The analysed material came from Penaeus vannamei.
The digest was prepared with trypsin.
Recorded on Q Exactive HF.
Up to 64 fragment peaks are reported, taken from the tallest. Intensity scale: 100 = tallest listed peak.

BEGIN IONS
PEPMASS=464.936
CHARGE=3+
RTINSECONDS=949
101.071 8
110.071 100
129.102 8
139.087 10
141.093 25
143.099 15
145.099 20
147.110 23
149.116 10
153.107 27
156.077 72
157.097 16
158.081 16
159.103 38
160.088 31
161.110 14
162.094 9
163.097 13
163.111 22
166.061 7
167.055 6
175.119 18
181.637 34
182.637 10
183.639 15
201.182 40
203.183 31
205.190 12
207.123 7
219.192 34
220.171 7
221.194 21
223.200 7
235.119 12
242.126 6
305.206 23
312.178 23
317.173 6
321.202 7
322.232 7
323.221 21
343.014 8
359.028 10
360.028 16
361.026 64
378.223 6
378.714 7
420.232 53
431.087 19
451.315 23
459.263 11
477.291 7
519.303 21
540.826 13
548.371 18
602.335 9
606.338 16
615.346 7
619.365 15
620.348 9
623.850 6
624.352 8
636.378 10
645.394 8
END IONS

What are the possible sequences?
1. [iTRAQ8plex]-DVTQGK[iTRAQ8plex]H 95%

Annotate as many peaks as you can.
Q immonium = 101.07; H immonium = 110.07; y1 = 156.08; y4-NH3^2+ = 378.71; b1 = 420.23; prec-NH3^3+ = 459.26; b2 = 519.30; b3-H2O = 602.34; b6^2+ = 619.37; b3 = 620.35; y3 = 645.39

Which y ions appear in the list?
y1 and y3.

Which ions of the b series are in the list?
b1, b2, b3 and b6.